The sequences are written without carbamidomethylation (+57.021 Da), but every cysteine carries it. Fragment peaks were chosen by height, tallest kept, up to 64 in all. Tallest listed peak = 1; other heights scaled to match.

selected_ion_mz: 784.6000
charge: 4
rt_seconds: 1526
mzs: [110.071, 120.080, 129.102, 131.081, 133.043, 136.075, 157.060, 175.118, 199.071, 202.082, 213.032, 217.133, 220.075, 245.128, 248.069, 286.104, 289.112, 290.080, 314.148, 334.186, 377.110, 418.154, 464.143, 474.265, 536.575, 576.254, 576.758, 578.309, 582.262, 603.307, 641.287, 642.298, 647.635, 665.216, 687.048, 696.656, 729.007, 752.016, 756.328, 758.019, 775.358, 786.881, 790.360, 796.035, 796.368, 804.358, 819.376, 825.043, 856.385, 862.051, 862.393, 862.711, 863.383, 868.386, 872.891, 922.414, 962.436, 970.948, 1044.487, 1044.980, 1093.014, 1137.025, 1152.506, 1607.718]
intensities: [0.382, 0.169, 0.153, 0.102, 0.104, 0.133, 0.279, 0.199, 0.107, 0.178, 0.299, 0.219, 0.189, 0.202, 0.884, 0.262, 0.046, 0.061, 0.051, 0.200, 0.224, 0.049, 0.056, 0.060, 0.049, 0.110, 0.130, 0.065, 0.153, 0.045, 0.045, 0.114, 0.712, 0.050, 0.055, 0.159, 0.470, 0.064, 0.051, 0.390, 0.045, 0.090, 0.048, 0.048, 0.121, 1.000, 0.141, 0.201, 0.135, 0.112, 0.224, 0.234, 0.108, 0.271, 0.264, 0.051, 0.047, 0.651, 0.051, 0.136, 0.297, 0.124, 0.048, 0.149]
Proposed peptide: SAKSCESNSPFPVHPGTAECCTKEGLER - 0.90
Formula: C128H203N39O47S3
Calculated monoisotopic mass: 3134.3856 Da
Precursor mass error: -4.7 ppm
Protein's organism: Homo sapiens
Stretches of unproven order: S1-E6, P15-A18, C20-K23, G25-E27
Peak assignments:
m/z 110.07: immonium H
m/z 120.08: immonium F
m/z 131.08: a2+
m/z 133.04: immonium C(cam)
m/z 175.12: y1+
m/z 202.08: internal SN
m/z 217.13: internal PF-CO
m/z 220.08: internal SC-CO
m/z 245.13: internal PF
m/z 248.07: internal SC
m/z 289.11: internal SNS
m/z 290.08: internal CE
m/z 334.19: internal PVH
m/z 377.11: internal SCE
m/z 418.15: internal ESNS
m/z 464.14: internal SCES
m/z 474.27: y4+
m/z 536.58: y14+++
m/z 576.76: y9++
m/z 578.31: internal PFPVH
m/z 582.26: y15+++
m/z 603.31: y5+
m/z 641.29: y10++
m/z 647.64: y17+++
m/z 696.66: y18+++
m/z 729.01: y19+++
m/z 756.33: b14-NH3++
m/z 758.02: y20+++
m/z 796.04: y21+++
m/z 796.37: y21+++ isotope
m/z 804.36: y14++
m/z 825.04: y22+++
m/z 872.89: y15++
m/z 922.41: y16++
m/z 962.44: y17-NH3++
m/z 970.95: y17++
m/z 1044.49: y18++
m/z 1093.01: y19++
m/z 1152.51: y9+
m/z 1607.72: y14+

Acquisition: Taxon: Homo sapiens. The sample: material: urine; clinical group: healthy; extract: protein fraction (ultrafiltration retentate, digested); fraction: fraction 6; method: LC-MS/MS, Q Exactive. The spectra were recorded with HCD fragmentation.